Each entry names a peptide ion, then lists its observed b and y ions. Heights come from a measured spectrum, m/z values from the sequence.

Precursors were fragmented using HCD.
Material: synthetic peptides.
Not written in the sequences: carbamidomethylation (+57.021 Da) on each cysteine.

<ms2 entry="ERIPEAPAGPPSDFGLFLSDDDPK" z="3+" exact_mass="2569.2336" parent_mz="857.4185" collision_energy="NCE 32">
<peakList>
<ion mz="147.113" intensity="145" assignment="y1"/>
<ion mz="244.166" intensity="999" assignment="y2"/>
<ion mz="286.151" intensity="74" assignment="b2"/>
<ion mz="348.687" intensity="14" assignment="b6^2+"/>
<ion mz="359.193" intensity="56" assignment="y3"/>
<ion mz="395.185" intensity="10" assignment="y7^2+"/>
<ion mz="397.214" intensity="105" assignment="b7^2+"/>
<ion mz="399.235" intensity="123" assignment="b3"/>
<ion mz="432.732" intensity="52" assignment="b8^2+"/>
<ion mz="461.243" intensity="81" assignment="b9^2+"/>
<ion mz="474.219" intensity="163" assignment="y4"/>
<ion mz="509.769" intensity="6" assignment="b10^2+"/>
<ion mz="589.246" intensity="138" assignment="y5"/>
<ion mz="625.330" intensity="190" assignment="b5"/>
<ion mz="627.306" intensity="39" assignment="y11^2+"/>
<ion mz="676.278" intensity="399" assignment="y6"/>
<ion mz="696.367" intensity="402" assignment="b6"/>
<ion mz="728.336" intensity="21" assignment="y13^2+"/>
<ion mz="761.370" intensity="114" assignment="b15^2+"/>
<ion mz="776.862" intensity="22" assignment="y14^2+"/>
<ion mz="789.362" intensity="198" assignment="y7"/>
<ion mz="817.912" intensity="91" assignment="b16^2+"/>
<ion mz="825.388" intensity="201" assignment="y15^2+"/>
<ion mz="853.899" intensity="31" assignment="y16^2+"/>
<ion mz="864.457" intensity="216" assignment="b8"/>
<ion mz="891.446" intensity="7" assignment="b17^2+"/>
<ion mz="921.479" intensity="743" assignment="b9"/>
<ion mz="936.431" intensity="247" assignment="y8"/>
<ion mz="937.944" intensity="37" assignment="y18^2+"/>
<ion mz="991.505" intensity="25" assignment="b19^2+"/>
<ion mz="1018.532" intensity="27" assignment="b10"/>
<ion mz="1049.515" intensity="82" assignment="y9"/>
<ion mz="1086.510" intensity="5" assignment="y21^2+"/>
<ion mz="1106.531" intensity="508" assignment="b21^2+"/>
<ion mz="1106.536" intensity="508" assignment="y10"/>
<ion mz="1115.584" intensity="5" assignment="b11"/>
<ion mz="1202.616" intensity="32" assignment="b12"/>
<ion mz="1253.605" intensity="61" assignment="y11"/>
<ion mz="1317.643" intensity="73" assignment="b13"/>
<ion mz="1368.632" intensity="10" assignment="y12"/>
<ion mz="1455.664" intensity="29" assignment="y13"/>
<ion mz="1521.733" intensity="59" assignment="b15"/>
<ion mz="1552.717" intensity="141" assignment="y14"/>
<ion mz="1706.791" intensity="48" assignment="y16"/>
</peakList>
</ms2>

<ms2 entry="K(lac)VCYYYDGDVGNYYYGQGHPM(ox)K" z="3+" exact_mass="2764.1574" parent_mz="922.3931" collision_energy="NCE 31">
<peakList>
<ion mz="147.113" intensity="234" assignment="y1"/>
<ion mz="294.148" intensity="74" assignment="y2"/>
<ion mz="357.174" intensity="201" assignment="y6^2+"/>
<ion mz="391.201" intensity="999" assignment="y3"/>
<ion mz="467.216" intensity="135" assignment="y8^2+"/>
<ion mz="528.260" intensity="403" assignment="y4"/>
<ion mz="585.281" intensity="227" assignment="y5"/>
<ion mz="696.792" intensity="65" assignment="b11^2+"/>
<ion mz="713.340" intensity="136" assignment="y6"/>
<ion mz="765.346" intensity="277" assignment="y13^2+"/>
<ion mz="770.361" intensity="530" assignment="y7"/>
<ion mz="786.349" intensity="25" assignment="b5"/>
<ion mz="916.877" intensity="102" assignment="b14^2+"/>
<ion mz="933.425" intensity="334" assignment="y8"/>
<ion mz="1096.488" intensity="430" assignment="y9"/>
<ion mz="1153.478" intensity="219" assignment="y19^2+"/>
<ion mz="1236.488" intensity="12" assignment="b9"/>
<ion mz="1259.551" intensity="32" assignment="y10"/>
<ion mz="1310.033" intensity="27" assignment="b21^2+"/>
<ion mz="1392.578" intensity="29" assignment="b11"/>
<ion mz="1430.616" intensity="126" assignment="y12"/>
<ion mz="1644.711" intensity="28" assignment="y14"/>
</peakList>
</ms2>

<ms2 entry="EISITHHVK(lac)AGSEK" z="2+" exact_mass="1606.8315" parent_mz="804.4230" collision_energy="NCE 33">
<peakList>
<ion mz="147.113" intensity="283" assignment="y1"/>
<ion mz="243.134" intensity="197" assignment="b2"/>
<ion mz="276.155" intensity="90" assignment="y2"/>
<ion mz="330.166" intensity="181" assignment="b3"/>
<ion mz="363.187" intensity="219" assignment="y3"/>
<ion mz="420.209" intensity="378" assignment="y4"/>
<ion mz="491.246" intensity="573" assignment="y5"/>
<ion mz="532.778" intensity="295" assignment="y9^2+"/>
<ion mz="559.304" intensity="191" assignment="b9^2+"/>
<ion mz="583.302" intensity="403" assignment="y10^2+"/>
<ion mz="639.844" intensity="240" assignment="y11^2+"/>
<ion mz="681.357" intensity="177" assignment="b6"/>
<ion mz="683.360" intensity="595" assignment="y12^2+"/>
<ion mz="691.362" intensity="617" assignment="y6"/>
<ion mz="739.902" intensity="178" assignment="y13^2+"/>
<ion mz="790.430" intensity="828" assignment="y7"/>
<ion mz="818.416" intensity="243" assignment="b7"/>
<ion mz="917.484" intensity="327" assignment="b8"/>
<ion mz="927.489" intensity="999" assignment="y8"/>
<ion mz="1064.548" intensity="697" assignment="y9"/>
<ion mz="1117.600" intensity="286" assignment="b9"/>
<ion mz="1165.596" intensity="770" assignment="y10"/>
<ion mz="1188.637" intensity="202" assignment="b10"/>
<ion mz="1245.659" intensity="144" assignment="b11"/>
<ion mz="1278.680" intensity="130" assignment="y11"/>
<ion mz="1365.712" intensity="355" assignment="y12"/>
</peakList>
</ms2>